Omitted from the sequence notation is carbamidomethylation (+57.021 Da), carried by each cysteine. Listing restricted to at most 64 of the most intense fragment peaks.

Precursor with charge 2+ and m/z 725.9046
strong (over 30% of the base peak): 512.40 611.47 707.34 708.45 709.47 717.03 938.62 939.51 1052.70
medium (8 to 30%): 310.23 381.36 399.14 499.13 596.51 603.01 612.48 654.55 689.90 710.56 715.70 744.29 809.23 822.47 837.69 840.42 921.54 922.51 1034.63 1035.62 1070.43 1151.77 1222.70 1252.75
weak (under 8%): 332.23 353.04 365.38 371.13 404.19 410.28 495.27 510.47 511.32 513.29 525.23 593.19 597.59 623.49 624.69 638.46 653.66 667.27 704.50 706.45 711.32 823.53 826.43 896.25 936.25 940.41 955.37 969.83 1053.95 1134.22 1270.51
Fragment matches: 310.23 y2; 381.36 y3; 512.40 y4; 611.47 y5; 837.69 y7; 938.62 y8; 1052.70 y9; 1151.77 y10; 1222.70 y11; 399.14 b4; 840.42 b8; 1070.43 b10; 706.45 y6-H2O; 1034.63 y9-H2O; 603.01 y11-H2O(2+); 596.51 b6-H2O; 822.47 b8-H2O; 1252.75 b12-H2O; 921.54 b9-H2O or y8-NH3; 717.03 p-H2O(2+); 597.59 b6-H2O iso1; 612.48 y5 iso1; 1035.62 y9-H2O iso1
Peptide: LDAVNTLLVMAER[Label:13C(6)]
Conf.: 99%
Modifications: a heavy SILAC label on R13; Calculated mass: 1449.7957 Da; Error: -0.7 ppm; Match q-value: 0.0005; Organism: Mus musculus; Observed mass: 1449.795 Da

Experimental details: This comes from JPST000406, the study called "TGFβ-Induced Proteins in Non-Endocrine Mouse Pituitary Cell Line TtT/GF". Sample origin: Mus musculus. Recorded for this sample: strain: TtT/GF; material: cultured cells; silac mix: vehicle (light) and SB431542 TGFβ receptor I inhibitor (heavy); fraction: fraction 4. The proteins underwent trypsin digestion. Instrument used: LTQ Orbitrap. MS2 resolution: low (0.5 m/z tolerance).